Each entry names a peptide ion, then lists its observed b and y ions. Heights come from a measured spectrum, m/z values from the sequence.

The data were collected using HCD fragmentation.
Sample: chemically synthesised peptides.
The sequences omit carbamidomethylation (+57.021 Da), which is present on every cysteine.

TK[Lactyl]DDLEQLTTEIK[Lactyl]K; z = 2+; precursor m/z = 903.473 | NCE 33
147.113 292 y1
302.171 999 b2
347.229 963 y2
417.198 550 b3
460.313 422 y3
532.225 696 b4
589.356 251 y4
690.403 404 y5
774.352 161 b6
791.451 735 y6
830.420 234 b13 2+
904.535 368 y7
1032.594 579 y8
1161.636 622 y9
1274.720 303 y10
1389.747 180 y11
1504.774 594 y12

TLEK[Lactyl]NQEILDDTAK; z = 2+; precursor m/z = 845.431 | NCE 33
147.113 207 y1
215.139 999 b2
218.150 207 y2
544.298 235 b4
662.336 265 y6
775.420 192 y7
904.462 231 y8
1146.564 297 y10

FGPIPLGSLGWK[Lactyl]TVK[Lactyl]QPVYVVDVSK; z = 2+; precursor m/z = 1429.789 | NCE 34
147.113 145 y1
234.145 359 y2
302.150 458 b3
333.213 266 y3
415.234 166 b4
448.240 557 y4
512.287 136 b5
547.309 473 y5
625.371 91 b6
646.377 364 y6
769.424 114 b8
809.440 458 y7
1005.562 999 y9
1117.607 163 y19 2+
1133.620 125 y10
1222.675 81 y21 2+
1333.736 260 y11
1426.773 72 b13
1432.805 96 y12
1533.852 221 y13
1733.968 102 y14